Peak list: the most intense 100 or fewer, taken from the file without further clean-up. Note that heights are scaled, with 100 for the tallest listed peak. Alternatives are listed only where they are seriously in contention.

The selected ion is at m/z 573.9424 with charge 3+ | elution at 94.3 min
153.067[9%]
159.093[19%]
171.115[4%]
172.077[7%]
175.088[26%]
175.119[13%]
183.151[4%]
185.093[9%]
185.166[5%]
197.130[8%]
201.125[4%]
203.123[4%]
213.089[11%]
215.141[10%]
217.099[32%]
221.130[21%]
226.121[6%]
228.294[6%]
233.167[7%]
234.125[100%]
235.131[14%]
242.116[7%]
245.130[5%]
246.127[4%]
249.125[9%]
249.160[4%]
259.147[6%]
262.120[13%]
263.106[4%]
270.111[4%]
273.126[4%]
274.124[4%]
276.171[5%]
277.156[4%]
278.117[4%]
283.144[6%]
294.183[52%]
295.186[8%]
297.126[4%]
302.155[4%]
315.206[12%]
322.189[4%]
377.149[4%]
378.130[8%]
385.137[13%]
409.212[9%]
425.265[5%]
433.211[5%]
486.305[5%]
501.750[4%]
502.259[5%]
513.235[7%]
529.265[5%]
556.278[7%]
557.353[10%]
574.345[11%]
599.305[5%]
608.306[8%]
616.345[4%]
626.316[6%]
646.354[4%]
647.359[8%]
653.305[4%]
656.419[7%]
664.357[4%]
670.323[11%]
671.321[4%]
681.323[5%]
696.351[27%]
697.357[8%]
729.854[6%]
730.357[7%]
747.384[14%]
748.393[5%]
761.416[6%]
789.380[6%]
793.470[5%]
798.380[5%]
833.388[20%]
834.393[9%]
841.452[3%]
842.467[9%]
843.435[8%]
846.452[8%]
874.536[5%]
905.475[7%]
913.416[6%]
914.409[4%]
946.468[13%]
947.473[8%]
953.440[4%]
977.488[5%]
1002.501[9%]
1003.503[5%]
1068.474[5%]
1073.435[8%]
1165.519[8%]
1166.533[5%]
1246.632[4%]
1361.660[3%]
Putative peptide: NFPDGDKLYNFDFK
Confidence: secure, 99%
Modifications: none
Formula: C81H110N18O24
Calculated mass: 1718.7940 Da
Matched intensity: 38%
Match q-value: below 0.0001
Identified fragments: a2 at 234.13; a2 iso1 at 235.13; b2 at 262.12; PDG internal at 270.11; y2-H2O at 276.17; y2-NH3 at 277.16; y2 at 294.18; y2 iso1 at 295.19; NFD internal at 377.15; PDGD internal at 385.14; y3 at 409.21; PDGDK internal at 513.24; y8-NH3^2+ at 529.27; y4 at 556.28; PDGDKL internal at 626.32; y5-NH3 at 653.31; y5 at 670.32; y5 iso1 at 671.32; y11^2+ at 681.32; y12^2+ at 729.85; y12^2+ iso1 at 730.36; y6 at 833.39; y6 iso1 at 834.39; y7 at 946.47; y7 iso1 at 947.47; y10 at 1246.63; y11 at 1361.66

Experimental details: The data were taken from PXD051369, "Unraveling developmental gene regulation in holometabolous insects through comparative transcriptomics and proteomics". Organism: Bombyx mori. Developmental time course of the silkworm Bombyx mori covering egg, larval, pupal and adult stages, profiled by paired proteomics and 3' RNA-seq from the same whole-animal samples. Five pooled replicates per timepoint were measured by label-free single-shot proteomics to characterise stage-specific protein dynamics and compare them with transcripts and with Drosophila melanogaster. Conditions of this sample: material: whole animal; time: egg, freshly laid (white); stage: egg. Protein digestion was performed with trypsin. Instrument and fragmentation method: Orbitrap Exploris 480, HCD.